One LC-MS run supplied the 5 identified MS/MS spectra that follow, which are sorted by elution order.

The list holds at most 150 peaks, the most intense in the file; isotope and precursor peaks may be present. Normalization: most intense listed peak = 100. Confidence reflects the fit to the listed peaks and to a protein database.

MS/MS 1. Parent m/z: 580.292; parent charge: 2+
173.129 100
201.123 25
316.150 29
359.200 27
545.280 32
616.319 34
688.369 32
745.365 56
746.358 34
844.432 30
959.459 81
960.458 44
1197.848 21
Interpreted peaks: 359.200 y3 +SPR, 545.280 y4 +W, 616.319 y5 +A, 745.365 y6 +E, 844.432 y7 +V, 959.459 y8 +D, 201.123 b2 +SI, 316.150 b3 +D, 173.129 a2, 960.458 y8 M+1
Proposed sequence: SIDVEAWSPR
Confidence: almost certain
Alternatives: none in contention

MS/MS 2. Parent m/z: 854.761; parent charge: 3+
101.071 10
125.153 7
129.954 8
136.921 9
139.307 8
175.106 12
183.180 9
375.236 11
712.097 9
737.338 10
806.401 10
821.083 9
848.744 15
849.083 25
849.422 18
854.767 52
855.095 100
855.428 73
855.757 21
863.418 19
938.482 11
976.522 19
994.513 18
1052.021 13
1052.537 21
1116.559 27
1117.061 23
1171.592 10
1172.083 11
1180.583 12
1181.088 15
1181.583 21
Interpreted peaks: 375.236 y3 +SLR, 806.401 y7, 863.418 y8 +G, 976.522 y9 +L, 994.513 y17++, 1052.021 y18++ +D, 1116.559 y19++ +E, 1180.583 y20++ +Q, 737.338 b12++, 1171.592 y20-H2O++, 175.106 a2, 848.744 prec-H2O+++, 849.083 prec-NH3+++, 101.071 imm. Q, 849.422 prec-NH3+++ M+1, 1117.061 y19++ M+1, 1181.088 y20++ M+1, 1181.583 y20++ M+2
Proposed sequence: TTQEDLQKERDEILGTTNDSLR
Confidence: highly likely
Alternatives: none in contention

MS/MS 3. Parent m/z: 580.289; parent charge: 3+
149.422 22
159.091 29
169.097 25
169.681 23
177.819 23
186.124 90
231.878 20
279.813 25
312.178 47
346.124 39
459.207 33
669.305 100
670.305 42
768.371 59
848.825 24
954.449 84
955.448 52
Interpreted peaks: 312.178 y2 +HR, 669.305 y6, 768.371 y7 +V, 954.449 y8 +W, 186.124 a2, 346.124 internal-TED, 459.207 internal-TEDL, 159.091 imm. W, 670.305 y6 M+1, 955.448 y8 M+1
Proposed sequence: NVTEDLIWVGANDHR
Confidence: highly likely
Alternatives: none in contention

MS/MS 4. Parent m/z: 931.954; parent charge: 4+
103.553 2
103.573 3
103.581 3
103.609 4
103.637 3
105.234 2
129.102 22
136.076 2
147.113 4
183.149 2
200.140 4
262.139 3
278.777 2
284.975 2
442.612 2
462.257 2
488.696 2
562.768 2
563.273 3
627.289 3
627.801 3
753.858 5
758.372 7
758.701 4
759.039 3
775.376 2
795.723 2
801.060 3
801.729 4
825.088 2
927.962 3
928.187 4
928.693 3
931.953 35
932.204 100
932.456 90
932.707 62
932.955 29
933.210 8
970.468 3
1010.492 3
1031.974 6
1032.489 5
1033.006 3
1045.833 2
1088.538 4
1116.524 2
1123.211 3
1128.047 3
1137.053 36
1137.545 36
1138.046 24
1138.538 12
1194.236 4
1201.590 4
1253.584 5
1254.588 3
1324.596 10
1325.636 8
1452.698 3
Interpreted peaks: 147.113 y1 +K, 262.139 y2 +D, 462.257 y4 +TV, 753.858 y12++, 1031.974 y17++, 1088.538 y18++ +I, 1137.053 y19++ +P, 758.372 y19+++, 801.060 y20+++ +K, 1116.524 y28+++, 1010.492 b8, 562.768 b9++ +N, 1253.584 b10 +E, 627.289 b10++, 1324.596 b11 +A, 1452.698 b12 +K, 775.376 b13++ +P, 970.468 b24+++, 129.102 y1-H2O, 1128.047 y19-H2O++, 931.953 prec++++, 200.140 internal-AK, 136.076 imm. Y, 758.701 y19+++ M+1, 759.039 y19+++ M+2, 932.204 prec++++ M+1, 932.456 prec++++ M+2, 932.707 prec++++ M+3, 1137.545 y19++ M+1, 1138.046 y19++ M+2, 1138.538 y19++ M+3, 1254.588 b10 M+1
Proposed sequence: TLYREFAENEAKPIAQEIDEEERFPQETVDK
Confidence: highly likely
Alternatives: none in contention

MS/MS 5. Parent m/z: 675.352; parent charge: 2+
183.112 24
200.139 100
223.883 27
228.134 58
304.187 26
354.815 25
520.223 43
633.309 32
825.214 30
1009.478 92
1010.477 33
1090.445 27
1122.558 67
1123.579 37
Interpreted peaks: 520.223 y4, 633.309 y5 +I, 1009.478 y8 +NYV, 1122.558 y9 +L, 228.134 b2 +NL, 200.139 a2, 1010.477 y8 M+1
Proposed sequence: NLLNYVIDEEK
Confidence: highly likely
Alternatives: none in contention

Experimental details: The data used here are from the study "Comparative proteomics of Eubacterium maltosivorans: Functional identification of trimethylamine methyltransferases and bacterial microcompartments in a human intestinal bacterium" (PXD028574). Sampled organism(s): Eubacterium maltosivorans. Peptides were generated by digestion with trypsin. Instrument: Orbitrap Exploris 480; fragmentation: HCD.